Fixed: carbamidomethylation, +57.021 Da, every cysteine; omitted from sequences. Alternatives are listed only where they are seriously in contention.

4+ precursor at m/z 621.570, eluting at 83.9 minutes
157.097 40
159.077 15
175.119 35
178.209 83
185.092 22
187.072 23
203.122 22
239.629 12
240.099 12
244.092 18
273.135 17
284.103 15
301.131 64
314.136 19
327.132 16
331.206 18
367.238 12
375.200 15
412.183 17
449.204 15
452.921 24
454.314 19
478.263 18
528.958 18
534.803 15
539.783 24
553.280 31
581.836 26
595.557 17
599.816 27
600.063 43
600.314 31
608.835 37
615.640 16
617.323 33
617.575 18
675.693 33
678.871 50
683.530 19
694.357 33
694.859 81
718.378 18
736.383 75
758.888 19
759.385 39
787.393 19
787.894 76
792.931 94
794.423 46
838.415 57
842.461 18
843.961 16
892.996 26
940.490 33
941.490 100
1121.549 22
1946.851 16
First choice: SPEQQETVLDGHLIIRYDVDR (prob. 90%)
Formula: C107H171N31O37
Theoretical neutral mass: 2482.2452 Da
Intensity explained: 34%
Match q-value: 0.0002
Order taken from the database: Q4-E6, G11-H12, L13-D20
Fragment assignments:
a2 157.097
y1 175.119
b2 185.092
b3 314.136
y11^3 452.921
y13^3 528.958
y9^2 581.836
y20^4 599.816
y20^4 isotope 600.063
y20^4 2nd isotope 600.314
precursor-NH3^4 617.323
precursor-NH3^4 isotope 617.575
y11^2 678.871
y12^2 736.383
y13^2 792.931
y14^2 842.461
y15^2 892.996

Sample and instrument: Biological source: Macaca mulatta. Sample conditions: material: depleted plasma; health: cortical injury of primary motor cortex; time: 14 days after injury (before second infusion). Protease: trypsin. Acquisition: HCD on Orbitrap Fusion Lumos.